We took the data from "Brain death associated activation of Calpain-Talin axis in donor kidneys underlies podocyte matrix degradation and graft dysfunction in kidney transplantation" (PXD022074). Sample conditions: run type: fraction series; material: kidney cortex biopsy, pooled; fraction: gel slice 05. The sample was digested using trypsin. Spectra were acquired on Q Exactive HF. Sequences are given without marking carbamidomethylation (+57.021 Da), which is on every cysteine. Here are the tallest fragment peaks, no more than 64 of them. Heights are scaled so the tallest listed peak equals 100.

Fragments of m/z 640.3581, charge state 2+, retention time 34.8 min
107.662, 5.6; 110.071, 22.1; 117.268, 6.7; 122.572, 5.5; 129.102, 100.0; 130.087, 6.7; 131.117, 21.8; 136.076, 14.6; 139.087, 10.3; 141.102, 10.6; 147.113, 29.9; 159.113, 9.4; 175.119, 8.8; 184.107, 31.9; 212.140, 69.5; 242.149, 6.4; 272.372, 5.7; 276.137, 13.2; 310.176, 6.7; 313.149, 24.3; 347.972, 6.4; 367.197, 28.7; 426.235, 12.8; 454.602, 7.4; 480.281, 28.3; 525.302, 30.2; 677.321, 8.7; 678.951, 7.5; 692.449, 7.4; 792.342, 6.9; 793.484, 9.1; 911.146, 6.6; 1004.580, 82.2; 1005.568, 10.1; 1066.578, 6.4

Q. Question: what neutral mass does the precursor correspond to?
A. A neutral mass of 1278.702 Da follows from (m/z − 1.00728) × 2.

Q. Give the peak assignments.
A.
- 129.102: y1-H2O
- 1004.580: y9
- 212.140: b2-CH4SO
- 525.302: int PNTLV
- 147.113: y1
- 367.197: y3
- 480.281: y4
- 313.149: int PNT
- 136.076: immonium Y
- 276.137: b2
- 426.235: int PNTL
- 793.484: y7
- 310.176: y2
- 130.087: y1-NH3

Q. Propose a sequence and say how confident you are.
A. M[Oxidation]KPNTLVIGYK - 99%

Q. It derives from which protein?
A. Solute carrier family 12 member 1 (SLC12A1, Q13621), residues 772 to 782.

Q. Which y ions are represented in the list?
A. y1, y2, y3, y4, y7 and y9.